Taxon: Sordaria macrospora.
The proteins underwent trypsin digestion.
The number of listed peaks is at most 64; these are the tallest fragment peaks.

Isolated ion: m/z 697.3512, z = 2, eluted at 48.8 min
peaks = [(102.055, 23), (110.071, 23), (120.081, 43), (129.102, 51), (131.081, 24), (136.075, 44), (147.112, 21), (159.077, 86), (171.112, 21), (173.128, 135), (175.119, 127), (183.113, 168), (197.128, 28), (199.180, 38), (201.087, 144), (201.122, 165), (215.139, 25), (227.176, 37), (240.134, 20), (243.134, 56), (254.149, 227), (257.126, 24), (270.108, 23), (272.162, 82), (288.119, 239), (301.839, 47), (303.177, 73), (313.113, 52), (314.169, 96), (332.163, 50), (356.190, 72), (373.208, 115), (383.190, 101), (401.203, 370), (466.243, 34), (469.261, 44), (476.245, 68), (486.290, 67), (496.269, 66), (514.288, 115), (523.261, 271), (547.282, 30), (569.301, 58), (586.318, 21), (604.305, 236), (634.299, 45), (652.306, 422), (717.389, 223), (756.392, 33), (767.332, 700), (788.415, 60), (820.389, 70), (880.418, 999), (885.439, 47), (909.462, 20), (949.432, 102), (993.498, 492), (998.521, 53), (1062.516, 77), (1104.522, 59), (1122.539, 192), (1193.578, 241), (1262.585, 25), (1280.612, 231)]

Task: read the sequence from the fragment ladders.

The precursor is at m/z 697.3512, its charge is 2+, and its neutral mass is 1392.688 Da.

Reading the y ions from the C-terminus, with water plus a proton (19.018) as the start:
y1 175.119: +156.101 = R
y? 303.177: +128.058 = a gap that could be Q, or A + G
y? 466.243: +163.066 = Y
y? 523.261: +57.018 = G
y? 652.306: +129.045 = E
y? 767.332: +115.026 = D
y? 880.418: +113.086 = L/I
y? 993.498: +113.080 = L/I
y? 1122.539: +129.041 = E
y? 1193.578: +71.039 = A
y? 1280.612: +87.034 = S
Subtracting the last y ion from MH+: 113.08 = L/I

b ions in order from the N-terminus, measured from a proton (1.007):
b2 201.122: +200.115 = a gap that could be L/I + S, or T + V
b3 272.162: +71.040 = A
b4 401.203: +129.041 = E
b5 514.288: +113.085 = L/I

What the steps support is LSAELLDEGY<gap 128.058>R; they leave the rest open. Read L as L or I.

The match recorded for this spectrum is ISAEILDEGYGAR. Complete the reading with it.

- GA: calculated 128.059, observed 128.058
Its calculated mass is 1392.689 Da, and the precursor gives 1392.688.

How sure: firm, 99%
Fragment matches: 102.055: imm. E, 131.081: int. SA-CO, 136.075: imm. Y, 159.077: int. SA, 173.128: a2, 175.119: y1, 183.113: b2-H2O, 199.180: int. IL-CO, 201.087: int. AE, 201.122: b2, 215.139: int. EI-CO, 227.176: int. IL, 243.134: int. EI, 254.149: b3-H2O, 270.108: int. SAE-H2O, 272.162: b3, 288.119: int. SAE, 303.177: y3, 314.169: int. AEI, 373.208: a4, 383.190: b4-H2O, 401.203: b4, 466.243: y4, 486.290: a5, 514.288: b5, 523.261: y5, 634.299: y6-H2O, 652.306: y6, 767.332: y7, 880.418: y8, 993.498: y9, 1104.522: y10-H2O, 1122.539: y10, 1193.578: y11, 1280.612: y12